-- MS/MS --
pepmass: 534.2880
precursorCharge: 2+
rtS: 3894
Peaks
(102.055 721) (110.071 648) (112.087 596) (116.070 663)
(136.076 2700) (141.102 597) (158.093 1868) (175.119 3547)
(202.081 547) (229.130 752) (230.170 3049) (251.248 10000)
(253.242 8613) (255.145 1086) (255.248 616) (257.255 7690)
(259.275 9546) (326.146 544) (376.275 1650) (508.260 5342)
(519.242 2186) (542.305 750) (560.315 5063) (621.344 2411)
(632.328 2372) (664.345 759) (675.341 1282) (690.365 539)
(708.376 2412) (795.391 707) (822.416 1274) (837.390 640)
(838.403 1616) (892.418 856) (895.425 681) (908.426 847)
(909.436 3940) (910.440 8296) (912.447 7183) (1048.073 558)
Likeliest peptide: [+229.1629]-YDLSNAR
Confidence: 99%
Mods: a TMT 6/10/11-plex tag on the N-terminus; Precursor error: +0.4 ppm; Matched intensity: 30%; Backbone bonds with an ion: 6 of 6; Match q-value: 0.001; Protein: Uncharacterized protein (MGAL_10B054684, A0A8B6EFY2); Organism: Mytilus galloprovincialis; Neutral mass: 1066.561 Da; Order not fixed by the main ion series: none
Assigned peaks:
- 508.260: b2
- 560.315: y5
- 175.119: y1
- 230.170: whole tag
- 136.076: immonium Y
- 708.376: b4
- 621.344: b3
- 158.093: y1-NH3
- 675.341: y6
- 822.416: b5
- 229.130: y2-NH3
- 542.305: y5-H2O
- 112.087: immonium R-NH3
- 690.365: b4-H2O

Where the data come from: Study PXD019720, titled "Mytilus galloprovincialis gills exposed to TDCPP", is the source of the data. Species sampled: Mytilus galloprovincialis. Sample conditions: run type: fraction series; material: gills; mixed conditions: control, solvent control (acetone) and TDCPP 10 µg/L at 7 and 28 days; extract: high pH reversed-phase peptide fraction; fraction: fraction 2. Digestion protease: trypsin. Source instrument: LTQ Orbitrap Elite.